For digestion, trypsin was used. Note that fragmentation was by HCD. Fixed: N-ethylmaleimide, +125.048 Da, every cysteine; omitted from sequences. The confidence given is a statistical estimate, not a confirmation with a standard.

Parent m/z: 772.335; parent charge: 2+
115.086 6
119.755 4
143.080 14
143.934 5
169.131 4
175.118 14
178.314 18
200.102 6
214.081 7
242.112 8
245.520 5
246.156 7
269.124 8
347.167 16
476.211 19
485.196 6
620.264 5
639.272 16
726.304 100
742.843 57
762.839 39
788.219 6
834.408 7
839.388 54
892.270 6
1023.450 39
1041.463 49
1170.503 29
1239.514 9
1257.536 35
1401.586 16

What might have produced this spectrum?
AAGSSEW(ox)ISYEGDR
Estimated confidence: good
Close rivals: none close

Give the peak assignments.
115.086 = a2, 143.080 = b2, 175.118 = y1, 200.102 = b3, 269.124 = b4-H2O, 347.167 = y3, 476.211 = y4, 485.196 = b6-H2O, 620.264 = y10-H2O^2+, 639.272 = y5, 726.304 = y6, 839.388 = y7, 1023.450 = y8-H2O, 1041.463 = y8, 1170.503 = y9, 1239.514 = y10-H2O, 1257.536 = y10, 1401.586 = y12